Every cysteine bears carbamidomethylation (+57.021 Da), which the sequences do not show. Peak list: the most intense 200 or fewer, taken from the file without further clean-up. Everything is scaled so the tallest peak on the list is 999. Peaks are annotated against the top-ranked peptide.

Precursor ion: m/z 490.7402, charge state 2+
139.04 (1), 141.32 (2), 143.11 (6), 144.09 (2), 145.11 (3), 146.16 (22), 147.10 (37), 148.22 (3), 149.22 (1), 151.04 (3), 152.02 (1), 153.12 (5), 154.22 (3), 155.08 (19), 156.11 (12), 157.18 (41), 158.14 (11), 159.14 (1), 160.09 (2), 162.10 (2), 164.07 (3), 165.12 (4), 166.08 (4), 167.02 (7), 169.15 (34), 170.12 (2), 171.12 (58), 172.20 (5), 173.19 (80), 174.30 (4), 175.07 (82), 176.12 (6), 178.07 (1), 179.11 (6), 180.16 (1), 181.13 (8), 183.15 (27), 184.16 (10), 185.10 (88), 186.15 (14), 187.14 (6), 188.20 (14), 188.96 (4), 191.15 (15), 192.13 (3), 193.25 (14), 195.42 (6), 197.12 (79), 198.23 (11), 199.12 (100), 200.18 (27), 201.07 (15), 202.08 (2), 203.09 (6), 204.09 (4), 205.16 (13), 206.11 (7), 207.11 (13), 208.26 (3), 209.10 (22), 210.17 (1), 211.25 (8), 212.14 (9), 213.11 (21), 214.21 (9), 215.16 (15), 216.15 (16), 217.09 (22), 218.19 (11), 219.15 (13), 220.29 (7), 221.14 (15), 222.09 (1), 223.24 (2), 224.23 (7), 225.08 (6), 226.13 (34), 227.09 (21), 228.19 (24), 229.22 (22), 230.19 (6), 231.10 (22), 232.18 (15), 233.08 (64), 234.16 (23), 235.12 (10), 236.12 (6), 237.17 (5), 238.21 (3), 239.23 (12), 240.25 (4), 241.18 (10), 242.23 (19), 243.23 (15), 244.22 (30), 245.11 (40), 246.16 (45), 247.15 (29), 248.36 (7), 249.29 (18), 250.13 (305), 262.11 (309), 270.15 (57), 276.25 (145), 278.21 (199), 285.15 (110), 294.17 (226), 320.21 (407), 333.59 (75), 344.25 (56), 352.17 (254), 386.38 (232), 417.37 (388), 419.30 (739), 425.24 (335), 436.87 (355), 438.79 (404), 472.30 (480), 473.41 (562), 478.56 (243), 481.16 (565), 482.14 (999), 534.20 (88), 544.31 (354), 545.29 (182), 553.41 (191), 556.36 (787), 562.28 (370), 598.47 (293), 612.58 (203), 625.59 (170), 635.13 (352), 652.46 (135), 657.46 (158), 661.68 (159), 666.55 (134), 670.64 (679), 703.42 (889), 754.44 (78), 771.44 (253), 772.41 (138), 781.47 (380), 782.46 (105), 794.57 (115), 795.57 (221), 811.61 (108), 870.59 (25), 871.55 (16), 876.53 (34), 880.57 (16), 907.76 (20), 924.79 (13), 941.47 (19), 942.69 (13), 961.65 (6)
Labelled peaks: 482.14 = precursor-H2O(2+), 703.42 = y5, 556.36 = y4, 419.30 = y3, 562.28 = b4, 544.31 = b4-H2O, 425.24 = b3, 250.13 = a2, 352.17 = y5(2+), 278.21 = b2, 175.07 = y1, 157.18 = y1-H2O
Candidate: NYFHPFR
Conf.: 0.70
Neutral mass: 979.466 Da

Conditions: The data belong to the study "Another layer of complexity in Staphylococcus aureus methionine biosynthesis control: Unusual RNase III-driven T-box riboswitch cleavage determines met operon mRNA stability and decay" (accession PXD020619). The sample originates from Staphylococcus aureus subsp. aureus str. Newman. Recorded for this sample: strain: Newman; material: cells; medium: chemically defined medium without methionine; treatment: methionine addition after methionine deprivation; dose: 10 mM methionine. Digested with trypsin. MS2 resolution: low (0.5 m/z tolerance).